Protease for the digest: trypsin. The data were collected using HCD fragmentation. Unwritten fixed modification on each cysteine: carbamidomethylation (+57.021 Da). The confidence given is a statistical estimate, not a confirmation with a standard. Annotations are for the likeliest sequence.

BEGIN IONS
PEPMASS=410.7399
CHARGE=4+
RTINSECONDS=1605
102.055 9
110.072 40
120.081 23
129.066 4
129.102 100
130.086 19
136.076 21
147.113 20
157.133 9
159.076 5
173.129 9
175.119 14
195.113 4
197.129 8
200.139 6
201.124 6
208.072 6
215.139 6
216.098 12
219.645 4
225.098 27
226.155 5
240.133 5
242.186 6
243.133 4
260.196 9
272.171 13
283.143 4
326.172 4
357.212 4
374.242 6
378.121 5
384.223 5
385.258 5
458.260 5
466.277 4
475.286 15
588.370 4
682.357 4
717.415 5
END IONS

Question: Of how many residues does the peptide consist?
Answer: Number of residues: 14.

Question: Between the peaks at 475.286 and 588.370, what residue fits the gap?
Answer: A difference of 113.084 is observed; it matches leucine or isoleucine (L/I), residue mass 113.084.

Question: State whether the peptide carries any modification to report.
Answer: No, none to report.

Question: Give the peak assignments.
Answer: 102.055 imm(E), 110.072 imm(H), 129.102 y1-H2O+, 130.086 y1-NH3+, 147.113 y1+, 225.098 b2+, 242.186 y2-H2O+, 260.196 y2+, 357.212 y3-NH3+, 374.242 y3+, 458.260 y4-NH3+, 466.277 b4+, 475.286 y4+, 588.370 y5+, 682.357 b6+, 717.415 y6+

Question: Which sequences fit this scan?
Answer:
#1 SHKLESIKEITNLK (confidence 99%)

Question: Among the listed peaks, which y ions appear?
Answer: y1, y2, y3, y4, y5 and y6.

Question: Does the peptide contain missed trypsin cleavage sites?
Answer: After K3 and K8; 2 in total.

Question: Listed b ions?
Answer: b2, b4 and b6.

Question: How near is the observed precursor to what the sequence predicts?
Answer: From the calculated m/z, 410.7399, an error of 0.0 ppm follows.